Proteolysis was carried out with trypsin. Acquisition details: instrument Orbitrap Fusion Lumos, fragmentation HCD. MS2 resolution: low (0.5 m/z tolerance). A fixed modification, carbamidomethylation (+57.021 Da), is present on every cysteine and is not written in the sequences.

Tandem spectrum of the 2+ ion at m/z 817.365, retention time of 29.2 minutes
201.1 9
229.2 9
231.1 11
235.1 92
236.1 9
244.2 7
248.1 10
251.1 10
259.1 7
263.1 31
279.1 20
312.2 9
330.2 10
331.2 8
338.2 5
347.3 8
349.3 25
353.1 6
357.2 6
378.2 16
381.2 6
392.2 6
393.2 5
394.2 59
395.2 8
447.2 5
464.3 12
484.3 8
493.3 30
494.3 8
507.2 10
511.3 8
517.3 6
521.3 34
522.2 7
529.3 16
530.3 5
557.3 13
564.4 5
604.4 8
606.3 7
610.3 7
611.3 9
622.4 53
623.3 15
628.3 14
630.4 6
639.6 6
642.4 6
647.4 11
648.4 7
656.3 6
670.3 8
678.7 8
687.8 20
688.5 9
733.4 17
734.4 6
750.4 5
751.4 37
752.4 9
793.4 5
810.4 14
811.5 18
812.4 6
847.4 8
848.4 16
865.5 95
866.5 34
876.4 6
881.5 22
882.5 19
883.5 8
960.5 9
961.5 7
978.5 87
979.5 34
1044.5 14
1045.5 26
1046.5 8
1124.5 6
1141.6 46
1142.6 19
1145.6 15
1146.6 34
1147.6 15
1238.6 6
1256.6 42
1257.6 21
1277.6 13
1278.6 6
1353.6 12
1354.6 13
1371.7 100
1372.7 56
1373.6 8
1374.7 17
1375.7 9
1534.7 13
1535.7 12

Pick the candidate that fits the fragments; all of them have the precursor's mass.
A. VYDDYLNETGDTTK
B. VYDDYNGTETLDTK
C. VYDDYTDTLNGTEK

A = VYDDYLNETGDTTK.

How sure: very strong
Fragment annotation: a2 = 235.1, y2 = 248.1, b2 = 263.1, y3 = 349.3, b3 = 378.2, y4-NH3 = 447.2, y4 = 464.3, b4 = 493.3, b4 13C = 494.3, y5 = 521.3, y5 13C = 522.2, y6-H2O = 604.4, y6 = 622.4, y6 13C = 623.3, a5 = 628.3, b5 = 656.3, y7-H2O = 733.4, y7 = 751.4, y7 13C = 752.4, y8-H2O = 847.4, y8-NH3 = 848.4, y8 = 865.5, y8 13C = 866.5, b7 = 883.5, y9-H2O = 960.5, y9 = 978.5, y9 13C = 979.5, y10-NH3 = 1124.5, y10 = 1141.6, y10 13C = 1142.6, y11-H2O = 1238.6, y11 = 1256.6, y11 13C = 1257.6, y12-H2O = 1353.6, y12-NH3 = 1354.6, y12 = 1371.7, y12 13C = 1372.7, y13 = 1534.7, y13 13C = 1535.7